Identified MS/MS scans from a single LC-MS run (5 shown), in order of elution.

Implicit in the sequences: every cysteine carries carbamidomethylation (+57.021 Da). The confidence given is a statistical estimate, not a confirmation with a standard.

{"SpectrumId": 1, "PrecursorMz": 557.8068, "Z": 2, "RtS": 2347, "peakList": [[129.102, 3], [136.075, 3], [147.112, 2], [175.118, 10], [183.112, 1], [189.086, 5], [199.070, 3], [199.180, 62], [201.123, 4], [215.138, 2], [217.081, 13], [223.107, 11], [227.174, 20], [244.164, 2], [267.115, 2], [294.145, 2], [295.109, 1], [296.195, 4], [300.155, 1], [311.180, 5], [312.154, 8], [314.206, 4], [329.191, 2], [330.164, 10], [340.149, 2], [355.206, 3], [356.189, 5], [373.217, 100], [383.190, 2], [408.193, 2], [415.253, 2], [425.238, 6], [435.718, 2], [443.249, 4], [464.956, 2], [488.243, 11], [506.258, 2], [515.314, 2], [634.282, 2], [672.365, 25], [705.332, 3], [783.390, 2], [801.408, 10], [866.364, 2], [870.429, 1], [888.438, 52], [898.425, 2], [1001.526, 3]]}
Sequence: LLSEIADPTR
Confidence: 99%
Could also be: nothing close
Molecular formula: C48H83N13O17 | Error: -3.5 ppm | Matched intensity: 88% | Residues the ladder does not order: I5-A6, P8-T9
Annotated peaks:
373.217,y3
199.180,a2
888.438,y8
672.365,y6
227.174,b2
217.081,SE internal
488.243,y4
801.408,y7
175.118,y1
330.164,LSE internal
312.154,LSE-H2O internal
425.238,b4-H2O
189.086,SE-CO internal
356.189,y3-NH3
314.206,b3
443.249,b4
296.195,b3-H2O
201.123,LS internal
355.206,y3-H2O
1001.526,y9
199.070,SE-H2O internal
435.718,y8-H2O²⁺
783.390,y7-H2O
415.253,a4
183.112,LS-H2O internal
870.429,y8-H2O
300.155,IAD internal

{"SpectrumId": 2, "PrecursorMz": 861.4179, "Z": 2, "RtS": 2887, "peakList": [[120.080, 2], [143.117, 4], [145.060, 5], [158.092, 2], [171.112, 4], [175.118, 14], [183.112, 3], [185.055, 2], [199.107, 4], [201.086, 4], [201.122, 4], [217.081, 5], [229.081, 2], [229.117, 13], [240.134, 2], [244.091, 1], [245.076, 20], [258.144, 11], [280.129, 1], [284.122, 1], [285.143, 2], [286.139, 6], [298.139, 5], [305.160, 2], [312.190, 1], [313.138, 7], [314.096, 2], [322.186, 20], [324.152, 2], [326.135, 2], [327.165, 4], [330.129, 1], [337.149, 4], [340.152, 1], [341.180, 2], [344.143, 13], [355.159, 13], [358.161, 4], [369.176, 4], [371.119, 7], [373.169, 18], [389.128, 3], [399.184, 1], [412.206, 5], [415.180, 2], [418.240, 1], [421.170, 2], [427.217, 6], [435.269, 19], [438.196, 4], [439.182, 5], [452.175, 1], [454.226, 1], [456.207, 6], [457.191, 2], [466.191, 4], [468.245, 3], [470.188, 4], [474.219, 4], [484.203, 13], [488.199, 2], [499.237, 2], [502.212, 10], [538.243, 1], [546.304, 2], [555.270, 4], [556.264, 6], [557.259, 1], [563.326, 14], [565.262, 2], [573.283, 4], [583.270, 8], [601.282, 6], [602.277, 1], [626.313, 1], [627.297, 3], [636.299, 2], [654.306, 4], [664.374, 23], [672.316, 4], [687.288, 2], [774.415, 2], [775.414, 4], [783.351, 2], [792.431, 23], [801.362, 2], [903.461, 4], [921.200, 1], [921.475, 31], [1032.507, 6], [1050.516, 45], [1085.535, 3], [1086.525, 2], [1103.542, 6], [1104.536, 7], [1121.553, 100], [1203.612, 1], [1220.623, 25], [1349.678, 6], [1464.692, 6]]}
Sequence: SGLDEVAEEQTQLFR
Confidence: 99%
Could also be: nothing close
Molecular formula: C73H116N20O28 | Error: -3.2 ppm | Matched intensity: 79% | Residues the ladder does not order: S1-G2
Annotated peaks:
1121.553,y9
1050.516,y8
921.475,y7
1220.623,y10
664.374,y5
792.431,y6
322.186,y2
245.076,DE internal
435.269,y3
373.169,b4
175.118,y1
563.326,y4
355.159,b4-H2O
229.117,LD internal
344.143,DEV internal
484.203,b5-H2O
258.144,b3
502.212,b5
583.270,b6-H2O
1104.536,y9-NH3
286.139,GLD internal
1464.692,y12
1032.507,y8-H2O
1103.542,y9-H2O
601.282,b6
217.081,DE-CO internal
145.060,b2
358.161,LDE internal
654.306,b7-H2O
201.122,LD-CO internal
201.086,AE internal
903.461,y7-H2O
474.219,a5
143.117,GL-CO internal
171.112,GL internal
573.283,a6
672.316,b7
305.160,y2-NH3
240.134,b3-H2O
488.199,EEQT internal
415.180,GLDE internal
783.351,b8-H2O
546.304,y4-NH3
158.092,y1-NH3
326.135,DEV-H2O internal
120.080,Imm-F
801.362,b8
774.415,y6-H2O
418.240,y3-NH3
330.129,AEE internal

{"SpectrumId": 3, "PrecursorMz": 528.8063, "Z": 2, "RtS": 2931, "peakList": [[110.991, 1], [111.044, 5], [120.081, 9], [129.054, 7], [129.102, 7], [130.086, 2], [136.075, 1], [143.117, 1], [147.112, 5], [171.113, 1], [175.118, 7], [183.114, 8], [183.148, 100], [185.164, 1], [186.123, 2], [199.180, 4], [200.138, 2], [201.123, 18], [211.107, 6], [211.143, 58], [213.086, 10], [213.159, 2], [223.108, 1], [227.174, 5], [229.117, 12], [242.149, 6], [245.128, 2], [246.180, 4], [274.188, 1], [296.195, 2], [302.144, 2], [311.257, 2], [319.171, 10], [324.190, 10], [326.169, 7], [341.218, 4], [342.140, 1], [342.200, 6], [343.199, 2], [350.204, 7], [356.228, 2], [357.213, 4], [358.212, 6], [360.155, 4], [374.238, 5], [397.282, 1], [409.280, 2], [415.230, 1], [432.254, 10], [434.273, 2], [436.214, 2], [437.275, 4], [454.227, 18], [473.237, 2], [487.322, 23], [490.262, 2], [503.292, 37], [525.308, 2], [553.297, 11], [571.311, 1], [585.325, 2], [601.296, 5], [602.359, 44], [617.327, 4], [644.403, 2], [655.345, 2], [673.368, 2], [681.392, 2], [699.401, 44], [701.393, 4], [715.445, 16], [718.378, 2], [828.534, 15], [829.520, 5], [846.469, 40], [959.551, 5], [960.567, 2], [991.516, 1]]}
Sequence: PIFPDLQVK
Confidence: 99%
Could also be: nothing close
Molecular formula: C51H81N11O13 | Error: -3.3 ppm | Matched intensity: 62% | Residues the ladder does not order: P4-D5
Annotated peaks:
183.148,a2
211.143,b2
699.401,y6
846.469,y7
487.322,y4
454.227,PDLQ internal
201.123,DL-CO internal
229.117,DL internal
553.297,PDLQV internal
213.086,PD internal
120.081,Imm-F
326.169,PDL internal
129.102,y1-H2O
350.204,y6²⁺
242.149,LQ internal
358.212,b3
374.238,y3
147.112,y1
959.551,y8
360.155,FPD internal
341.218,LQV internal
357.213,y3-NH3
246.180,y2
585.325,y5-NH3
130.086,y1-NH3
245.128,FP internal
473.237,IFPD internal
356.228,y3-H2O
681.392,y6-H2O

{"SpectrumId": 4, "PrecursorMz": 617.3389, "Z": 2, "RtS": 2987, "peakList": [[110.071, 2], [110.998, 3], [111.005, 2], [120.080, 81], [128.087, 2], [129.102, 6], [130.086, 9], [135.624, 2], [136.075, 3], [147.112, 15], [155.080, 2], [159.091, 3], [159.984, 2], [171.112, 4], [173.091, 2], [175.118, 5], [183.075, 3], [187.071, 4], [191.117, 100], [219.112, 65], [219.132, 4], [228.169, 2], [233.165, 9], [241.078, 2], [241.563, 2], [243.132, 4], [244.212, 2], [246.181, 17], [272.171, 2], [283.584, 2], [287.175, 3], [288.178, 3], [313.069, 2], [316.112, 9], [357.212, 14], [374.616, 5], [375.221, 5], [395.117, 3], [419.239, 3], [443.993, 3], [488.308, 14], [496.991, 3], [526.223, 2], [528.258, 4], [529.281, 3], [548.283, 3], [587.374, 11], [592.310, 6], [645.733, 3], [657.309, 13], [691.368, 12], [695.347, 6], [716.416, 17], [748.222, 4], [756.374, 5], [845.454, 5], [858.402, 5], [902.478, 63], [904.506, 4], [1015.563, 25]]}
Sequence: AFIGEEVLEVK
Confidence: 99%
Could also be: nothing close
Molecular formula: C57H92N12O18 | Error: -1.6 ppm | Matched intensity: 76% | Residues the ladder does not order: A1-F2
Annotated peaks:
191.117,a2
120.080,Imm-F
219.112,b2
902.478,y8
1015.563,y9
246.181,y2
716.416,y6
147.112,y1
488.308,y4
357.212,y3-H2O
587.374,y5
316.112,GEE internal
130.086,y1-NH3
129.102,y1-H2O
845.454,y7
375.221,y3
171.112,IG internal
243.132,LE internal
187.071,GE internal
228.169,y2-H2O

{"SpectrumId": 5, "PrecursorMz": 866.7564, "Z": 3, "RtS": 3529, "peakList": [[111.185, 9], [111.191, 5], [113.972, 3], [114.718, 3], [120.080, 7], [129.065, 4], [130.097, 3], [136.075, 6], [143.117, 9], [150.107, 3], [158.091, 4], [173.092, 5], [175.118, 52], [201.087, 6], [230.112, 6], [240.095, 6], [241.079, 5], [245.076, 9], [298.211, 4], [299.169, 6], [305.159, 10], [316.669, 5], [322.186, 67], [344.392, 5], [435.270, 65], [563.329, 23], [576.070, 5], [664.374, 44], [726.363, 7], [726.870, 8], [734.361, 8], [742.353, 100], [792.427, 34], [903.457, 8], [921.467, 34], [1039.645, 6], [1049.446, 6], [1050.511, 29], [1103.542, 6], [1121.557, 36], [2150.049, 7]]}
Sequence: GLQNSTLYSGLDEVAEEQTQLFR
Confidence: 90%
Could also be: nothing close
Molecular formula: C112H176N30O41 | Error: -5.2 ppm | Matched intensity: 70% | Residues the ladder does not order: G1-Q3, N4-V14
Annotated peaks:
322.186,y2
435.270,y3
175.118,y1
664.374,y5
1121.557,y9
921.467,y7
792.427,y6
1050.511,y8
563.329,y4
305.159,y2-NH3
245.076,DE internal
143.117,a2
903.457,y7-H2O
120.080,Imm-F
136.075,Imm-Y
230.112,QT internal
1103.542,y9-H2O
201.087,AE internal
299.169,b3
173.092,AE-CO internal
158.091,y1-NH3

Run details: The sample comes from Homo sapiens. How were the ions fragmented? By HCD.